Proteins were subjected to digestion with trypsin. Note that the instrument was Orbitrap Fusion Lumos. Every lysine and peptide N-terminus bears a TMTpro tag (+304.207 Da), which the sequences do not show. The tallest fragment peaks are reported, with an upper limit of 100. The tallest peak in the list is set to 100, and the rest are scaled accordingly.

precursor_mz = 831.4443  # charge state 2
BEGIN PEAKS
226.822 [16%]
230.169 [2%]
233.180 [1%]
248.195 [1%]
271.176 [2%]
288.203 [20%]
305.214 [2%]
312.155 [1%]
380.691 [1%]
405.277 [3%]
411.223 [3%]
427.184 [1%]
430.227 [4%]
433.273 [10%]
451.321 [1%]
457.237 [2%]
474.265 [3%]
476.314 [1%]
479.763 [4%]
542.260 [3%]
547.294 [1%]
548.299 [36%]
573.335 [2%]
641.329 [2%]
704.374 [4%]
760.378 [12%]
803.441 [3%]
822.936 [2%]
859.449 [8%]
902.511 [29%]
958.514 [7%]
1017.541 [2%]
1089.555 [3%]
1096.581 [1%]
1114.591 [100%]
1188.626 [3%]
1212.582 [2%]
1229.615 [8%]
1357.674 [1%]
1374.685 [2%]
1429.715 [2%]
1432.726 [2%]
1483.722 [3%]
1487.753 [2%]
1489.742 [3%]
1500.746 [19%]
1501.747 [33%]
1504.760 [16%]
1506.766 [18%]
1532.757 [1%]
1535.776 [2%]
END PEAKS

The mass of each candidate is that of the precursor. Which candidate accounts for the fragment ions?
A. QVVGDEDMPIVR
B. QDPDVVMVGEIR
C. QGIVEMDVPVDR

B, sequence QDPDVVMVGEIR.

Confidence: firm, 99%
Fragment matches: 271.176 = y2-NH3; 288.203 = y2; 305.214 = intact tag; 312.155 = int PDV; 405.277 = a1; 411.223 = int PDVV; 427.184 = int DPDV; 433.273 = b1; 457.237 = y4-NH3; 474.265 = y4; 542.260 = int PDVVM; 548.299 = b2; 573.335 = y5; 641.329 = int PDVVMV; 704.374 = y6; 760.378 = b4; 803.441 = y7; 822.936 = parent-NH3^2; 859.449 = b5; 902.511 = y8; 958.514 = b6; 1017.541 = y9; 1089.555 = b7; 1096.581 = y10-H2O; 1114.591 = y10; 1188.626 = b8; 1212.582 = y11-NH3; 1229.615 = y11; 1374.685 = b10